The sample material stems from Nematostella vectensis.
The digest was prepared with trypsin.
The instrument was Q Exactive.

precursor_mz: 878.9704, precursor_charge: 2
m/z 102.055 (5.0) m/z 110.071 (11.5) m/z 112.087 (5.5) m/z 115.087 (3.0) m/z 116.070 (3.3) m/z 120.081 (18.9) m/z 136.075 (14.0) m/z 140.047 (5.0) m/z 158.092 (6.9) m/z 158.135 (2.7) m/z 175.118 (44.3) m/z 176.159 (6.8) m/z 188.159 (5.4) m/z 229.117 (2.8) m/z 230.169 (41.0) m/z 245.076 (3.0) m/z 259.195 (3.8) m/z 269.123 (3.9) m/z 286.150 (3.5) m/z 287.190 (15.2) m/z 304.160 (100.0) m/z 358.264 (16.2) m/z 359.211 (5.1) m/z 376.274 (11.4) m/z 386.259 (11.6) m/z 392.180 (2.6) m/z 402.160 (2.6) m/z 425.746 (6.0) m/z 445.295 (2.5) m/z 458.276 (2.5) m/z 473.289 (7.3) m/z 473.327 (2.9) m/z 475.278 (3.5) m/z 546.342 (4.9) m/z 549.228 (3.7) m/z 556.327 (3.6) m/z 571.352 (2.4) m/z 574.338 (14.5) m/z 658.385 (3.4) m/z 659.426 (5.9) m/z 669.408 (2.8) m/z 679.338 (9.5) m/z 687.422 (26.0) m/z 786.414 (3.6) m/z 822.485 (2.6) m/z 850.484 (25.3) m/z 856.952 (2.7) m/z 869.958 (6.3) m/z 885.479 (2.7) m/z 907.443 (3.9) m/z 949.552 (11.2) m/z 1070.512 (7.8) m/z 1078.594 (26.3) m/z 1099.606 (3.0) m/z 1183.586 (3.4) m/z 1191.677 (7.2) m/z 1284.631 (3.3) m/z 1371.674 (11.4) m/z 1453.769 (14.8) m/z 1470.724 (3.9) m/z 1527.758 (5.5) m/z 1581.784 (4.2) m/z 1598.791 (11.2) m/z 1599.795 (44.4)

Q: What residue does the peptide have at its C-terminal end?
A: The residue is arginine (R).

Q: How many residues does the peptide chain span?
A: Length: 13 residues.

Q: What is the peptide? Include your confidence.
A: (+229.16)-GVSTIYVEIFDER (firm)

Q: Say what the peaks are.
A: 175.118 -> y1 +R | 304.160 -> y2 +E | 679.338 -> y5 +IFD | 907.443 -> y7 +VE | 1070.512 -> y8 +Y | 1183.586 -> y9 +I | 1284.631 -> y10 +T | 1371.674 -> y11 +S | 287.190 -> b1 +(+229.16)-G | 386.259 -> b2 +V | 473.289 -> b3 +S | 574.338 -> b4 +T | 687.422 -> b5 +I | 850.484 -> b6 +Y | 949.552 -> b7 +V | 1078.594 -> b8 +E | 1191.677 -> b9 +I | 1453.769 -> b11 +FD | 158.092 -> y1-NH3 | 286.150 -> y2-H2O | 402.160 -> y3-NH3 | 549.228 -> y4-NH3 | 556.327 -> b4-H2O | 669.408 -> b5-H2O | 259.195 -> a1 | 358.264 -> a2 | 445.295 -> a3 | 546.342 -> a4 | 659.426 -> a5 | 822.485 -> a6 | 869.958 -> precursor-H2O²⁺ | 229.117 -> int VE | 245.076 -> int DE | 392.180 -> int YVE | 102.055 -> imm E | 112.087 -> imm R-NH3 | 120.081 -> imm F | 136.075 -> imm Y | 230.169 -> tag ion

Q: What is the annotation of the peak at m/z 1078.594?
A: The ion observed at m/z 1078.594 is b8. It represents the first 8 residues (GVSTIYVE), charge 1+.